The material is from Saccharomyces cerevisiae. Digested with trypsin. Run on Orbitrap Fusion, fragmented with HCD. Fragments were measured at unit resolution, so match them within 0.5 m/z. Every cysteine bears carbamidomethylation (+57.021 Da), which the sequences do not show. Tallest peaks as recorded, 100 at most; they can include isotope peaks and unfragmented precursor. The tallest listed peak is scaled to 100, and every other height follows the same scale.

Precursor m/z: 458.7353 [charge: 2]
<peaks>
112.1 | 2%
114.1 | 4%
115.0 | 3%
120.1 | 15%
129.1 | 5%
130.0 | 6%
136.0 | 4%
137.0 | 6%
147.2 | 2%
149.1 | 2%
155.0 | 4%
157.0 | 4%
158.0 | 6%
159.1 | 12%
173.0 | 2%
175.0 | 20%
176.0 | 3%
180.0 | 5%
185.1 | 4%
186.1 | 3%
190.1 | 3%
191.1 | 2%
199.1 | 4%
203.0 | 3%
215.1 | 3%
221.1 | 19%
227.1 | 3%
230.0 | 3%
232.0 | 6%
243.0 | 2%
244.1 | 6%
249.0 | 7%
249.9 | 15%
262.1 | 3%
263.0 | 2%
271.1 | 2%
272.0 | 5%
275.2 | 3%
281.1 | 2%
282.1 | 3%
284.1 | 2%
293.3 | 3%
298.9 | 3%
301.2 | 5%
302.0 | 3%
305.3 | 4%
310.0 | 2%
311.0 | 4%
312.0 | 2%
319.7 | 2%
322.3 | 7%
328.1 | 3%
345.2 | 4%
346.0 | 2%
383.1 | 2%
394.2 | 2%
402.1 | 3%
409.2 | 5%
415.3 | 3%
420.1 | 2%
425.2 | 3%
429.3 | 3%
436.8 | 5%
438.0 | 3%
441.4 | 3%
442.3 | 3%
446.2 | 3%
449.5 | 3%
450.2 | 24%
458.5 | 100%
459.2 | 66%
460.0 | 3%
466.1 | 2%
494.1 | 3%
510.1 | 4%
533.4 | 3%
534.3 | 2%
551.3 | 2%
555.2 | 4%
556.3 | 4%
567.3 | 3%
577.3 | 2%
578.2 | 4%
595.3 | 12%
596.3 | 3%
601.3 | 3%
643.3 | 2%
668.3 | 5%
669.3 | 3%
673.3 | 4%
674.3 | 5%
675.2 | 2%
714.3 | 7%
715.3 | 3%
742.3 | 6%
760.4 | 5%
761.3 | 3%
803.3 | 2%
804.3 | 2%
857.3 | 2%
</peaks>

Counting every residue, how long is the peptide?
7 residues.

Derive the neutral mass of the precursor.
The expression (m/z − 1.00728) × 2 evaluates to 915.456 Da.

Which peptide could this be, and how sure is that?
RSYSTFR (prob. 99%)

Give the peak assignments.
120.1: imm(F)
129.1: a(1)
136.0: imm(Y)
175.0: y(1)
227.1: b(2)-NH3
244.1: b(2)
322.3: y(2)
595.3: b(5)
596.3: b(5) M+1
673.3: y(5)
742.3: b(6)
760.4: y(6)

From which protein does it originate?
Threonine synthase (THR4, P16120), residues 86 to 92.

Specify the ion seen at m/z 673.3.
m/z: 673.3 | Ion: y(5) | Description: the last 5 residues (YSTFR), charge 1+